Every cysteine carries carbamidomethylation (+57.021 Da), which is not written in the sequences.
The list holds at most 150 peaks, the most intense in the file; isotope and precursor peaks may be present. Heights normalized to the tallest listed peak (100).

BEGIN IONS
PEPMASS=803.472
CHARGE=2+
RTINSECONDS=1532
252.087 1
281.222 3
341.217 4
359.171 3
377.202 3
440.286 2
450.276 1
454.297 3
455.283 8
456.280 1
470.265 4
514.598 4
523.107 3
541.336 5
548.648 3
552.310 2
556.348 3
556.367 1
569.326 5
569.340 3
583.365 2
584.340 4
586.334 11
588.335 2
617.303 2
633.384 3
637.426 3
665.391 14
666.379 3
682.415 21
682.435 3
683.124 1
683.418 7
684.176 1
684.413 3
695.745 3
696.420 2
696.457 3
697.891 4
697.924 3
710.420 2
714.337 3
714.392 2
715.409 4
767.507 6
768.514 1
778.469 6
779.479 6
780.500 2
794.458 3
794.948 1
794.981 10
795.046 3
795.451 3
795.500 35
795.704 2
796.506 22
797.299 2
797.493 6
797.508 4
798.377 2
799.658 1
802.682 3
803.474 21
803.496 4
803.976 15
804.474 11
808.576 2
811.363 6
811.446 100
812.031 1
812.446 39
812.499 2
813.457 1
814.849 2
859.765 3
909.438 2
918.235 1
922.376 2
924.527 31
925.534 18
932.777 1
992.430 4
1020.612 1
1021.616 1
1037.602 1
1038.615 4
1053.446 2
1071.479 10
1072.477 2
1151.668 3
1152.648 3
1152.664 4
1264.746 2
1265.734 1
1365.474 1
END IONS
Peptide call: LVELNIIPQPLNSR (prob. 99%)
Mods: none
Formula: C72H124N20O21
Theoretical neutral mass: 1604.9250 Da
Share of listed intensity explained: 70%
Backbone bonds with an ion: 7 of 13
Precursor neutral mass: 1604.929 Da
Annotation:
341.217  internal LNI
359.171  y3-NH3
455.283  b4
470.265  internal ELNI
541.336  a5
552.310  b5-NH3
569.326  b5
586.334  y5
665.391  b6-NH3
682.415  b6
683.418  b6+i
714.392  y6
767.507  a7
768.514  a7+i
778.469  b7-NH3
794.458  prec-H2O^2
794.948  prec-NH3^2
795.500  b7
796.506  b7+i
797.508  b7+2i
803.474  prec^2
803.976  prec^2+i
804.474  prec^2+2i
811.446  y7
812.446  y7+i
924.527  y8
925.534  y8+i
1020.612  b9
1021.616  b9+i
1037.602  y9
1151.668  y10
1152.664  y10+i
1264.746  y11

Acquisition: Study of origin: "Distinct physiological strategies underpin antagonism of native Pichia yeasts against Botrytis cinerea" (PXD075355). The study's record names Pichia kudriavzevii and Pichia kluyveri. Sample conditions: material: cells from culture; treatment: mono-culture. For digestion, trypsin was used. Measurements were performed with timsTOF Pro as the instrument.